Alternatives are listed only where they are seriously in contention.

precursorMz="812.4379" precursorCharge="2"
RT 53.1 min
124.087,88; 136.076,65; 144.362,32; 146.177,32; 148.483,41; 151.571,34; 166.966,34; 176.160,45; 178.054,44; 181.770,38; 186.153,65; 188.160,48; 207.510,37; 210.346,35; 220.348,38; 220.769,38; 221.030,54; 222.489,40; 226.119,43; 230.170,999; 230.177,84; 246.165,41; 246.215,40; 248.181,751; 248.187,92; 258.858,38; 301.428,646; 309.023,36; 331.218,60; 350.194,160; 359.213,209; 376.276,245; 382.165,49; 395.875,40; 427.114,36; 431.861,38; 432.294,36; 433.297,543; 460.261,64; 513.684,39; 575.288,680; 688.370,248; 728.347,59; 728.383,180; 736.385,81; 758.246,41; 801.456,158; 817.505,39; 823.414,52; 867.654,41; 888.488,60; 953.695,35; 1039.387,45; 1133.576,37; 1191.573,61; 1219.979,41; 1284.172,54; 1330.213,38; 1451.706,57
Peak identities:
ion	m/z
y1	376.276
y2	433.297
y5	736.385
y6	823.414
b1	359.213
b2	460.261
b3	575.288
b4	688.370
b5	801.456
b6	888.488
b9	1191.573
a1	331.218
whole tag	230.170
Top hit: [TMT6plex]-ETDLLSGMDGK[TMT6plex]
Probability correct: 0.99
Modified residues: a TMT 6/10/11-plex tag on the N-terminus and a TMT 6/10/11-plex tag on K11; Precursor mass error: +1.3 ppm; Intensity explained: 49%; From protein: Phospholipid-transporting ATPase ABCA1 (Abca1, P41233); Position in protein: 1304-1314; Taxon: Mus musculus; Observed mass: 1622.861 Da

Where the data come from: The biological source of the sample is Mus musculus. Conditions of this sample: run type: fraction series; material: hippocampus; time: 12 months of age; extract: RIPA-insoluble fraction (8 M urea, 2% SDS); tmt mix: wild type and N40K transgenic; fraction: 36. Digest: trypsin. For these measurements the instrument was Q Exactive HF and fragmentation was done by HCD.